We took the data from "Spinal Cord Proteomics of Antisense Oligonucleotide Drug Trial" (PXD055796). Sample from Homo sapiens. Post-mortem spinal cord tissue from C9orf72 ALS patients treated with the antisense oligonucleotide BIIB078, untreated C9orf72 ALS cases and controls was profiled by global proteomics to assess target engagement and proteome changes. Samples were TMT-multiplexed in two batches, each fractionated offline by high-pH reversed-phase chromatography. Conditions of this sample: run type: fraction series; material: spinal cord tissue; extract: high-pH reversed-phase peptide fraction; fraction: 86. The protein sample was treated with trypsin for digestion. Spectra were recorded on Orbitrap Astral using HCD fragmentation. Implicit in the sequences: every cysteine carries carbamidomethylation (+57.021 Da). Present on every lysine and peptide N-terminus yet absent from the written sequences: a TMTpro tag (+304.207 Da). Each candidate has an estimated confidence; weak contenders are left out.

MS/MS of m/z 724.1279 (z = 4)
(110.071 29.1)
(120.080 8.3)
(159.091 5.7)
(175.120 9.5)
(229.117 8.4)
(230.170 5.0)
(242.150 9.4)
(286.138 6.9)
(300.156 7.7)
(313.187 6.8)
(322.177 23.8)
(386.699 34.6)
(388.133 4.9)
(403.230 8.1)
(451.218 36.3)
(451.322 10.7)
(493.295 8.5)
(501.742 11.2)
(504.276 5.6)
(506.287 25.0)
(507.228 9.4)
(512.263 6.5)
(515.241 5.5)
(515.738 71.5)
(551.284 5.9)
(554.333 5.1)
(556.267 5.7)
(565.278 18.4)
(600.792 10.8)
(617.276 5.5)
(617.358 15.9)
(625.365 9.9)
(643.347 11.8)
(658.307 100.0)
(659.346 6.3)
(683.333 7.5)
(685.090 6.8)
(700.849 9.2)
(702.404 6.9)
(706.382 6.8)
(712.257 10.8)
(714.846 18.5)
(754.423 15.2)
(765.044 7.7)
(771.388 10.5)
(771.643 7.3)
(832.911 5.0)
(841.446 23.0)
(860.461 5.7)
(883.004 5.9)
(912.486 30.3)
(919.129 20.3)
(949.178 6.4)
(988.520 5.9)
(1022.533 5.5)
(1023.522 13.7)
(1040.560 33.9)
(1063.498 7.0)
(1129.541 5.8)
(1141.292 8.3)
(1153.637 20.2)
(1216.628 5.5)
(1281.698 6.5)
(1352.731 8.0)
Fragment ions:
658.307 b9++
515.738 b6++
451.218 b5++
386.699 b4++
1040.560 y9
912.486 y8
110.071 imm. H
506.287 b2
322.177 b3++
841.446 y7
1153.637 y10
714.846 b10++
565.278 b7++
617.358 y5
754.423 y6
1023.522 y9-NH3
643.347 b3
600.792 b8++
771.388 b11++
175.120 y1
507.228 b6-NH3++
242.150 int(QI)
229.117 int(EV)
403.230 y3
1352.731 y12
300.156 int(EVA)
286.138 int(VAD)
313.187 int(LAQ)
512.263 y9-NH3++
1281.698 y11
988.520 y18-NH3++
1129.541 b7
556.267 b7-H2O++
504.276 y4
1022.533 y9-H2O
388.133 int(EEE)
Candidates, best first:
1. SNHEEEVADLLAQIQASHITVER (prob. 99%)
Mass error: -2.7 ppm; Protein match: Neurofilament medium polypeptide (NEFM, P07197); Location: 236-258; Observed mass: 2892.482 Da; Order not fixed by the main ion series: S1-N2, V21-E22